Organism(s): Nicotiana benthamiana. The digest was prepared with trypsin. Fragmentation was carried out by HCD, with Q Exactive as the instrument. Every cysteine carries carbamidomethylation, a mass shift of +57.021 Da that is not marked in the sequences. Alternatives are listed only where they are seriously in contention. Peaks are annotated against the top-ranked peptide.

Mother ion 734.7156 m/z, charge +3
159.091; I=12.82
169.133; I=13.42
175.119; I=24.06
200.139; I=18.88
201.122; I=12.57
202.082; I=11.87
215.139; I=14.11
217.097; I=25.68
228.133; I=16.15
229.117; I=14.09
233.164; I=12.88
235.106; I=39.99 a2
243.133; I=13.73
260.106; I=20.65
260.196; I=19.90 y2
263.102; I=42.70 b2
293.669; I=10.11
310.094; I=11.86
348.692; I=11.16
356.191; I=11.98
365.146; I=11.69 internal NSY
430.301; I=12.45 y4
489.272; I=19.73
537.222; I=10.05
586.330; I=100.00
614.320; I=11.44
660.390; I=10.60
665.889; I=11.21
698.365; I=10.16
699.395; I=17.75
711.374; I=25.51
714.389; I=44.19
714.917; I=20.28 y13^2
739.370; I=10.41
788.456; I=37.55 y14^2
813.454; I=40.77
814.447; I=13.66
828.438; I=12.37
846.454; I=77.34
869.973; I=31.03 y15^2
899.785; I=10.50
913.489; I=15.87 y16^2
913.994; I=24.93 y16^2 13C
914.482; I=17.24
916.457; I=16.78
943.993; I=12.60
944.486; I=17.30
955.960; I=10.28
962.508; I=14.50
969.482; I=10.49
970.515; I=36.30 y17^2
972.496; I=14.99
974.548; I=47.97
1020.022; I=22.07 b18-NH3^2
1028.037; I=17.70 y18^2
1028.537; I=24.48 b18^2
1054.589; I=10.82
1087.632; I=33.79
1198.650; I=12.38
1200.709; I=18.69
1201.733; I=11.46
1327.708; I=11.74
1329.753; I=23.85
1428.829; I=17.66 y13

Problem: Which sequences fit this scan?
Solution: FDNSYFLELLKGESEGLLK
Assignment confidence: very high
Alternative assignments: -

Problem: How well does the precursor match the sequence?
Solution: The calculated m/z is 734.7158, so the error is -0.3 ppm.

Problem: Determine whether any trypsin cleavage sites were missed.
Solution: Cleavage was missed after K11, for a total of 1.